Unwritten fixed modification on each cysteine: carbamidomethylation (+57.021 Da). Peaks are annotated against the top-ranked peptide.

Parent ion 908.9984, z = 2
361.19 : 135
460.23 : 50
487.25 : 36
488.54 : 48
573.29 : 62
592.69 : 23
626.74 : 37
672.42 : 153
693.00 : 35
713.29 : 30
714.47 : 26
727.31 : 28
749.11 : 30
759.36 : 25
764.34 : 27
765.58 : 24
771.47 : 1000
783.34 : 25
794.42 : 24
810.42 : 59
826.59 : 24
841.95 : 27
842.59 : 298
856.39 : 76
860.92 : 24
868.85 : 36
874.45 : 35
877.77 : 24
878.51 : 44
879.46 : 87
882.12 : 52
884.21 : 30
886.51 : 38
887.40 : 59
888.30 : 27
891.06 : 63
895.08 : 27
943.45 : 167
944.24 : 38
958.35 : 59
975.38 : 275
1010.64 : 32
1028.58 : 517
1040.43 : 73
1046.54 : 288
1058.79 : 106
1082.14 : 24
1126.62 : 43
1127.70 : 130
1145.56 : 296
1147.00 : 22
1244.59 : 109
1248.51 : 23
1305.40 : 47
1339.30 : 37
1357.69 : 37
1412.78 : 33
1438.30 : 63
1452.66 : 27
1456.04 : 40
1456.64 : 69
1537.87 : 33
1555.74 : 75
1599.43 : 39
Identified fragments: {"361.19": "y3", "573.29": "b5", "672.42": "b6", "759.36": "b7", "771.47": "y7", "842.59": "y8", "856.39": "b8-H2O", "874.45": "b8", "943.45": "y9", "975.38": "b9", "1028.58": "b10-H2O", "1040.43": "y10-H2O", "1046.54": "b10", "1126.62": "b11-NH3", "1145.56": "y11", "1244.59": "y12", "1456.64": "b14", "1537.87": "b15-H2O", "1555.74": "b15"}
Putative peptide: AFQLLVSDTAPDVVVSR [secure, 99%]
Mods: none | Calculated mass: 1815.9731 Da | Matched intensity: 67% | Bond coverage: 8 of 16 | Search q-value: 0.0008 | Protein: RESC1/2 CYTH-like domain-containing protein (Tb07.22O10.680, Q57XL7) | Residues: 156-172

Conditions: Sampled organism(s): Trypanosoma brucei. The study examines whether the Trypanosoma brucei zinc-finger protein UMSBP2 acts as a chromatin remodeler. Proteins binding UMSBP2 were captured from cell lysate on an affinity column carrying UMSBP2, eluted with high salt, separated by SDS-PAGE, and gel bands were identified by LC-MS/MS. Sample conditions: material: cell lysate; treatment: affinity pull-down with TbUMSBP2 bait; extract: high-salt eluate, SDS-PAGE gel band, tryptic digest. Digestion protease: trypsin. Instrument = LTQ Orbitrap; fragmentation = CID. The fragment scans are low resolution (about ±0.5 m/z).